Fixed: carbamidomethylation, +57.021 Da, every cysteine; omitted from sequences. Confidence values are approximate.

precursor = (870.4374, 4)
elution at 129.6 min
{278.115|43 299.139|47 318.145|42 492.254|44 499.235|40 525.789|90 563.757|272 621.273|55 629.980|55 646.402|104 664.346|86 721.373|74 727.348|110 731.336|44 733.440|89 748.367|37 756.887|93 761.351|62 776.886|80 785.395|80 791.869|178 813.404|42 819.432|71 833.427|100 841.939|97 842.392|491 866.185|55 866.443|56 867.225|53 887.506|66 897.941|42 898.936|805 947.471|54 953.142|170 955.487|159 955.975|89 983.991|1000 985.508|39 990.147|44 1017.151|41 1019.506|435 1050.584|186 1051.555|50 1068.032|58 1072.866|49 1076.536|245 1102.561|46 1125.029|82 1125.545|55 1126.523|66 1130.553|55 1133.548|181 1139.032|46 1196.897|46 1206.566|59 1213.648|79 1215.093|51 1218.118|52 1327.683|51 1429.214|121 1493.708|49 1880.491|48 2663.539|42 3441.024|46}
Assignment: LKGPHISPGYYNNAGLLTELVDERGFCNTSR 0.99
Chemical formula: C152H236N44O48S | Theoretical neutral mass: 3477.7099 Da | Intensity explained: 78% | Bonds covered: 16 of 30 | Precursor neutral mass: 3477.720 Da | Residues the ladder does not order: L1-I6, P8-G9, L20-V21, R24-R31
Peak labels:
499.24: y8++
1126.52: y9 +E
563.76: y9++
621.27: y10++ +D
727.35: y12++ +LV
791.87: y13++ +E
842.39: y14++ +T
898.94: y15++ +L
955.49: y16++ +L
983.99: y17++ +G
1019.51: y18++ +A
1076.54: y19++ +N
1133.55: y20++ +N
1215.09: y21++ +Y
646.40: b6
733.44: b7 +S
887.51: b9 +PG
1050.58: b10 +Y
525.79: b10++
1213.65: b11 +Y
1327.68: b12 +N
664.35: b12++
721.37: b13++ +N
756.89: b14++ +A
785.40: b15++ +G
841.94: b16++ +L
1068.03: y19-NH3++
1125.03: y20-NH3++
1206.57: y21-NH3++
748.37: b14-NH3++
776.89: b15-NH3++
833.43: b16-NH3++
866.19: prec-NH3++++
278.12: int. YN
318.15: int. PGY
866.44: prec-NH3++++ iso1

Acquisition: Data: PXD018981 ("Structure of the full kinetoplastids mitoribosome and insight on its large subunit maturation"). Organisms in this study: Leishmania tarentolae and Trypanosoma cruzi cruzi. The proteins were cleaved with trypsin. Instrument used: Q Exactive.